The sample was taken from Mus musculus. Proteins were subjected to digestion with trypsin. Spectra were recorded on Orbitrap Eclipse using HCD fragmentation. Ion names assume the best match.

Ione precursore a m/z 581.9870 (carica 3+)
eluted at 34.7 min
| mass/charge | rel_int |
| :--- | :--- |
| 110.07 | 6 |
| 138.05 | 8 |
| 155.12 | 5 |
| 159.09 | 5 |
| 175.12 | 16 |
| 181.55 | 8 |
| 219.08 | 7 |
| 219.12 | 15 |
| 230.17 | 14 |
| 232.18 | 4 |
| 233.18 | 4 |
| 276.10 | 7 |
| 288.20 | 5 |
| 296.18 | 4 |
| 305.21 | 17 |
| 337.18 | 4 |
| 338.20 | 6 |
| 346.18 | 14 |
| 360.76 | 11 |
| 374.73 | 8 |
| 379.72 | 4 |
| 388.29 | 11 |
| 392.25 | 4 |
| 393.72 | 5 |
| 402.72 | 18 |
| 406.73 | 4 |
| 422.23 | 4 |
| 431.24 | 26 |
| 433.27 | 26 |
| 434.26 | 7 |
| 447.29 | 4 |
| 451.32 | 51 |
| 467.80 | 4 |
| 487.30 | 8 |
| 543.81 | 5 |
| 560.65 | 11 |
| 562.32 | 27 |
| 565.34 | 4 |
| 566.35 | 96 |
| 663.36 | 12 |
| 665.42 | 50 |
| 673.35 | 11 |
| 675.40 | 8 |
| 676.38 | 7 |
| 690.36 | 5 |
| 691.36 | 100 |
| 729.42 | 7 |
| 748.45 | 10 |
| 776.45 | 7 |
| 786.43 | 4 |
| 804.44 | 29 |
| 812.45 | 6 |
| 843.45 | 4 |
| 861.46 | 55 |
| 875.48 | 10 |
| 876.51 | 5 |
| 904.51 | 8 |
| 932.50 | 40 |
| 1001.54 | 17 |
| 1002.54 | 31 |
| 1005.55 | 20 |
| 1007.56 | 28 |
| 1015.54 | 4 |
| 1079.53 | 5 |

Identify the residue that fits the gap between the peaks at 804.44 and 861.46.
With a residue mass of 57.02, glycine (G) matches the gap of 57.02.

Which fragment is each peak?
AM(ox) internal: 219.08
GAM(ox) internal: 276.10
intact tag: 305.21
y4-64^2: 374.73
y4^2: 406.73
b1: 433.27
y1: 451.32
precursor-64^3: 560.65
b2: 562.32
y2: 566.35
a3: 663.36
y3: 665.42
b3-18: 673.35
b3: 691.36
y4-64: 748.45
a4: 776.45
b4-18: 786.43
b4: 804.44
y4: 812.45
b5-18: 843.45
b5: 861.46
y6-64: 876.51
a6: 904.51
b6: 932.50
b7-64: 1015.54
b7: 1079.53

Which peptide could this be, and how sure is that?
(tmtpro)-QEELGAM(ox)VDK(tmtpro) (0.99)

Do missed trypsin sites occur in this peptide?
No missed cleavages.

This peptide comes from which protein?
Huntingtin-interacting protein 1-related protein (Hip1r, Q9JKY5), residues 776 to 785.

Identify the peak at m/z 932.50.
The ion at m/z 932.50 is b6, corresponding to the first 6 residues (QEELGA), charge 1+.